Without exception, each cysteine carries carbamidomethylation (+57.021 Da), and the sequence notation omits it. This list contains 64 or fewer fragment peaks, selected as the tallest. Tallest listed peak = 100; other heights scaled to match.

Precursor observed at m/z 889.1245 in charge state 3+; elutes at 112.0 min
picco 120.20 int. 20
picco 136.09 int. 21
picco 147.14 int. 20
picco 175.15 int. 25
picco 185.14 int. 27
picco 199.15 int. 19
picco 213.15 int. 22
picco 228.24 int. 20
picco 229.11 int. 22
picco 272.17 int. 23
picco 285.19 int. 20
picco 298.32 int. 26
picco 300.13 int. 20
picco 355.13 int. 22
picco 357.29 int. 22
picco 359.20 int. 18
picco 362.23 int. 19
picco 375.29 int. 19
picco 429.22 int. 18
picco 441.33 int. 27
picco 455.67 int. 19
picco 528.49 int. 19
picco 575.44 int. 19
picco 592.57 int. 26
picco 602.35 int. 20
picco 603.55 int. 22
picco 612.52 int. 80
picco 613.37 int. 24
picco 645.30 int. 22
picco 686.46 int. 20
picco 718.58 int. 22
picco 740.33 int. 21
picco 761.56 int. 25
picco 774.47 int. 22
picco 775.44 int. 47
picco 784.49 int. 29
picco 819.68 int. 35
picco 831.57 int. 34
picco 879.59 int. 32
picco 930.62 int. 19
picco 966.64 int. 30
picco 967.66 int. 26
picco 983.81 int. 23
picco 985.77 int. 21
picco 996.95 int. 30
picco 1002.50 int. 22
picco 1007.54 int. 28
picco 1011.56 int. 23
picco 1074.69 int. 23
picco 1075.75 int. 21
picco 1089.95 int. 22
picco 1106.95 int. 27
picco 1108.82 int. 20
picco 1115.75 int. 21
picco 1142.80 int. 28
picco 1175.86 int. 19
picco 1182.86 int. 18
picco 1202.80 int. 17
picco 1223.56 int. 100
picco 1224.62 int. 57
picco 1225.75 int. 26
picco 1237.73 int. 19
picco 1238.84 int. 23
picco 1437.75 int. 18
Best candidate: ALIAAEYVGVQIDVPSDFQMGVTNK
Assignment confidence: 90%
Modified residues: none; Formula: C119H189N29O38S; Calculated mass: 2664.3469 Da; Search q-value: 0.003; Protein match: Probable elongation factor 1-gamma 1 (At1g09640, O04487); Position in protein: 17-41; Observed mass: 2664.352 Da; Residues whose order the peaks leave open: A1-L2, A4-V8, G9-Q11, D13-V14, P15-M20, G21-V22, T23-N24
Assigned peaks: 120.20 is Imm-F, 136.09 is Imm-Y, 147.14 is y1, 185.14 is b2, 298.32 is b3, 362.23 is y3, 612.52 is y11^2+, 761.56 is b15-18^2+, 775.44 is y14^2+, 831.57 is b8, 1074.69 is b20^2+, 1115.75 is b11, 1223.56 is y11, 1224.62 is y11 isotope, 1437.75 is y13

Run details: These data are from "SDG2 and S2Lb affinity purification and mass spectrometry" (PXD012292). Sample species: Arabidopsis thaliana. Recorded for this sample: material: seedlings; time: 10 days old. Proteins were cut into peptides with trypsin. The spectra were recorded on Orbitrap Fusion. The fragment scans are low resolution (about ±0.5 m/z).